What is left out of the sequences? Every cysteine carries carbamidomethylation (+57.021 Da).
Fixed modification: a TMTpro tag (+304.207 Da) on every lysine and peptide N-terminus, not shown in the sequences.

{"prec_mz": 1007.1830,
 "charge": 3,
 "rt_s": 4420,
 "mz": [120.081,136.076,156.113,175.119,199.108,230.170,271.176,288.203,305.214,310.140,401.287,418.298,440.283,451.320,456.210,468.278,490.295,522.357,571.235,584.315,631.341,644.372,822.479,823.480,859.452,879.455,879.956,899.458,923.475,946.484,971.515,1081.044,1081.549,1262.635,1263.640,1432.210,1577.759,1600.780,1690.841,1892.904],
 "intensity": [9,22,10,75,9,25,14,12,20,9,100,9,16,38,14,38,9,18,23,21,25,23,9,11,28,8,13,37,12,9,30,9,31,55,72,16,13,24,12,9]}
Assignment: YYLDSLDRIGAADYQPTEQDILR (secure, 99%)
Mods: only the fixed ones
Monoisotopic mass: 3018.5259 Da
Intensity explained: 67%
Bond coverage: 11 of 22
From protein: Guanine nucleotide-binding protein G(o) subunit alpha (Gnao1, P59215)
Location: 155-177
Observed mass: 3018.527 Da
Residues the ladder does not order: L3-D4, L6-D7, R8-D13, Y14-Q15, P16-E18, Q19-D20
Fragment assignments: {"401.29": "y_3", "175.12": "y_1", "1263.64": "y_10 13C", "1262.64": "y_10", "468.28": "b_1", "971.52": "y_8", "859.45": "b_4", "631.34": "b_2", "644.37": "y_5", "571.24": "internal PTEQD", "136.08": "imm. Y", "305.21": "tag ion", "440.28": "a_1", "456.21": "internal QPTE", "271.18": "y_2-NH3", "879.96": "b_13++ 13C", "288.20": "y_2", "923.48": "y_16++", "1081.04": "y_19++", "946.48": "b_5", "199.11": "internal PT", "879.46": "b_13++"}

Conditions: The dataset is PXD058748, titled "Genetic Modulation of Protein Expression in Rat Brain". The sample material stems from Rattus norvegicus. Conditions of this sample: material: whole brain. enzyme=trypsin. Instrument: Orbitrap Fusion, HCD.